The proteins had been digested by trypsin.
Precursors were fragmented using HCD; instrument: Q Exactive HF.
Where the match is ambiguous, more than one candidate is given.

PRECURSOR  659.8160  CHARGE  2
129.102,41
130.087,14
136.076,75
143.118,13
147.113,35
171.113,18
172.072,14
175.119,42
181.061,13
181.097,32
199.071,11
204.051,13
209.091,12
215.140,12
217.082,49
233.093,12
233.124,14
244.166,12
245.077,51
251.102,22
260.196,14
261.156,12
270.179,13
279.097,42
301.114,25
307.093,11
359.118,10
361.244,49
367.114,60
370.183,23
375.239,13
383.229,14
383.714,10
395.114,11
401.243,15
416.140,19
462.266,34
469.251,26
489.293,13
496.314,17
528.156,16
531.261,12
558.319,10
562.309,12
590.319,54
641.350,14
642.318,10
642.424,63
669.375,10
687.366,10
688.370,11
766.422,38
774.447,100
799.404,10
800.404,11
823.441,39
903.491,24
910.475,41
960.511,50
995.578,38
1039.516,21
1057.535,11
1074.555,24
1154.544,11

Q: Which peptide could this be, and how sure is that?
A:
- DENGEIAQSSLR	0.99

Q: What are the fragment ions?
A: {"y(1)": 175.119, "a(2)": 217.082, "b(2)": 245.077, "int ENG": 301.114, "b(3)": 359.118, "y(3)": 375.239, "b(4)": 416.140, "y(4)": 462.266, "b(5)-NH3": 528.156, "y(5)": 590.319, "y(7)": 774.447, "y(8)": 903.491, "y(9)": 960.511, "y(10)-NH3": 1057.535, "y(10)": 1074.555}

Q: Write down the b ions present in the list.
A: b2, b3 and b4.

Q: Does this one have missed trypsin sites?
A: There are none.